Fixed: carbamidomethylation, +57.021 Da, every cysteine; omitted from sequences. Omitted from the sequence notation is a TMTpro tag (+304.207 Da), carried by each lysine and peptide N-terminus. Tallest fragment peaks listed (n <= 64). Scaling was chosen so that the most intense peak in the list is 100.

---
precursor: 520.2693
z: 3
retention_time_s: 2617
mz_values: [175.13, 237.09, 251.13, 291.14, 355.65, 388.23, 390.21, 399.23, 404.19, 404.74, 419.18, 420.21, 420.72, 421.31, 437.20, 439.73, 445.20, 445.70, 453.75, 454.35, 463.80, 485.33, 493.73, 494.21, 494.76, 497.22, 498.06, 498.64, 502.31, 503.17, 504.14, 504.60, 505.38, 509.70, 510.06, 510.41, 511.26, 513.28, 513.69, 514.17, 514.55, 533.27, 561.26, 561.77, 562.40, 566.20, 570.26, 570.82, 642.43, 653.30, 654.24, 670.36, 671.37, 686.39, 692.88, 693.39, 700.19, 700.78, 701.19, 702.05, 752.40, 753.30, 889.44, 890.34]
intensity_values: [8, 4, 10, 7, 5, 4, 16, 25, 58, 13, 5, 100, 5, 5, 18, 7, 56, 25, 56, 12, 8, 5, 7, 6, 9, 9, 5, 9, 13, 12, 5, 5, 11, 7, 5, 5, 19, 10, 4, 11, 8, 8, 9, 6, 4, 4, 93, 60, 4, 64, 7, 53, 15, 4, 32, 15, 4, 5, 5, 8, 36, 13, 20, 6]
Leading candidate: DIHHVSEFDR
How sure: 0.99
Chemical formula: C62[13C]7H104N18[15N]2O21
Mass error: +0.0 ppm
Intensity explained: 63%
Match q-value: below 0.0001
Source protein: Inorganic pyrophosphatase (ppa, A0ABY3WD95)
Neutral mass: 1557.786 Da
Stretches of unproven order: F8-D9
Fragment ions:
- 175.13: y1
- 404.19: b4²⁺
- 419.18: y3-H2O
- 420.21: b1
- 437.20: y3
- 445.20: y7²⁺
- 453.75: b5²⁺
- 497.22: b6²⁺
- 505.38: a2 or y8-NH3²⁺
- 513.69: y8²⁺
- 514.55: parent-H2O³⁺
- 533.27: b2
- 566.20: y4
- 570.26: y9²⁺
- 642.43: a3
- 653.30: y5
- 654.24: y5 13C
- 670.36: b3
- 671.37: b3 13C
- 692.88: b9²⁺
- 752.40: y6
- 753.30: y6 13C
- 889.44: y7
- 890.34: y7 13C

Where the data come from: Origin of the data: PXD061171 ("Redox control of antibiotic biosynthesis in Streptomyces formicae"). Species of origin: Streptomyces formicae. Sample details: material: whole-cell biomass; medium: SFM agar; time: 5 days growth. The digest was prepared with trypsin. Instrument: Orbitrap Eclipse, CID. Fragment masses are of low resolution, good to about 0.5 m/z.